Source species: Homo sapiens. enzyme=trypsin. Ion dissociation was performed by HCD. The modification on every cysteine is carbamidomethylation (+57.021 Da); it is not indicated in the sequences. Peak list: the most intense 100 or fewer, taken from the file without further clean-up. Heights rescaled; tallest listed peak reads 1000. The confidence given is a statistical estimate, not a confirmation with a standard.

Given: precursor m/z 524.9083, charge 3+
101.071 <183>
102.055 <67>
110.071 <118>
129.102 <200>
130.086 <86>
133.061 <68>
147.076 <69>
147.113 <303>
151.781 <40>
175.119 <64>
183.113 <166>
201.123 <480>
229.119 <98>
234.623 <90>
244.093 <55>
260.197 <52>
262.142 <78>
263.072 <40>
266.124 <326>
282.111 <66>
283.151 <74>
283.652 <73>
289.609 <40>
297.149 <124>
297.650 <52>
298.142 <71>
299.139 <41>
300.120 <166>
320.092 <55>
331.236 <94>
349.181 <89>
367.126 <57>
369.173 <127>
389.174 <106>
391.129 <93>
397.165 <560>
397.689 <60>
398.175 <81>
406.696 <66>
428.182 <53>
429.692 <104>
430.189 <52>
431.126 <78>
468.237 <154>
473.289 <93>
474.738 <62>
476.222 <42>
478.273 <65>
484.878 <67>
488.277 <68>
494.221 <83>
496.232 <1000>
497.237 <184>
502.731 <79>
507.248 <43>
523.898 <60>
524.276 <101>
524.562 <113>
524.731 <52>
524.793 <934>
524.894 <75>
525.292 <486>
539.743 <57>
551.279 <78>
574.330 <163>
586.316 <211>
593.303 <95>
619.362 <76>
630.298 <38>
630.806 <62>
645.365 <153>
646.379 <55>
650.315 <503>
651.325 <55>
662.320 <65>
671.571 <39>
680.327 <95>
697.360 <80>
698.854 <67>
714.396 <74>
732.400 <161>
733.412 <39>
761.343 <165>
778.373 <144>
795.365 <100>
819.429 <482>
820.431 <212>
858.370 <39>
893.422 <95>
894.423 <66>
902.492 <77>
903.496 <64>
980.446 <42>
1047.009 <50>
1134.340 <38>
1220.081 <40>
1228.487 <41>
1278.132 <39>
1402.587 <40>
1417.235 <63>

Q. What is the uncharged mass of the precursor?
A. 1571.703 Da, which is the difference m/z − 1.00728 multiplied by 3.

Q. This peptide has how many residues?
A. Length: 15 residues.

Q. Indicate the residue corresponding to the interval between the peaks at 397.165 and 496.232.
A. The match is valine (V): gap 99.067, residue mass 99.068.

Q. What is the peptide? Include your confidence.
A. AGHMVPSDQGDM[Oxidation]ALK, secure, 99%

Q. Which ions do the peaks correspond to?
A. 101.07 a2, 110.07 immonium H, 129.10 y1-H2O, 130.09 y1-NH3, 147.11 y1, 260.20 y2, 266.12 b3, 282.11 int PSD-H2O, 297.15 b6 2+, 297.65 b6 2+ iso1, 300.12 int PSD, 320.09 int GDM[Oxidation], 331.24 y3, 369.17 a4, 389.17 b8-H2O 2+, 391.13 int GDM[Oxidation]A, 397.17 b4, 398.18 b8 2+, 468.24 a5, 478.27 y4, 496.23 b5, 497.24 b5 iso1, 586.32 y6-CH4SO, 593.30 y5, 650.32 y6, 662.32 b7-H2O, 680.33 b7, 761.34 y7-NH3, 778.37 y7, 980.45 y9